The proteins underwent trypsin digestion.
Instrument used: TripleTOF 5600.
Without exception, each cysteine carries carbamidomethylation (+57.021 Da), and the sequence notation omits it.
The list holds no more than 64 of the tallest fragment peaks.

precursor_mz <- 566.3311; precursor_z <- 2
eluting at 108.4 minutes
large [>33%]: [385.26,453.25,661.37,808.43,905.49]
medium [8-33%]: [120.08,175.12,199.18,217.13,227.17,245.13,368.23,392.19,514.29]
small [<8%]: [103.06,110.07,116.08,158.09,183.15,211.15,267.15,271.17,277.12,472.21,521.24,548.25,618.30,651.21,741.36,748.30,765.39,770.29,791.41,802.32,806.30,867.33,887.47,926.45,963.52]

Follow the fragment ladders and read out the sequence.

A precursor at m/z 566.3311 with charge 2+ means a neutral mass of 1130.648 Da.

From the C-terminus, the y series, with water plus one proton (19.018) as its origin:
y1 175.12: +156.10 = R
y3 385.26: +210.14 = a mass that would fit L/I + P
y4 514.29: +129.03 = E
y5 661.37: +147.08 = F
y6 808.43: +147.06 = F
y7 905.49: +97.06 = P
Delta (MH+ - last y): 226.16 = tentatively L/I + L/I

Putting the steps together: [226.16 Da]PFFE[210.14 Da]R. This is not a full sequence.

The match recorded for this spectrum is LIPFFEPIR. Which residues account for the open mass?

226.16 = LI (calculated 226.168)
210.14 = PI (calculated 210.137)
Whole peptide: calculated 1130.649 Da, measured 1130.648.

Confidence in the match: very strong, 99%
Fragment ions:
- imm. F, 120.08
- y1-NH3, 158.09
- y1, 175.12
- a2, 199.18
- int(PF-CO), 217.13
- b2, 227.17
- int(PF), 245.13
- y2-NH3, 271.17
- int(FE), 277.12
- y3-NH3, 368.23
- y3, 385.26
- int(PFF), 392.19
- y7^2, 453.25
- y4, 514.29
- int(PFFE), 521.24
- y5, 661.37
- y6-NH3, 791.41
- y6, 808.43
- y7-H2O, 887.47
- y7, 905.49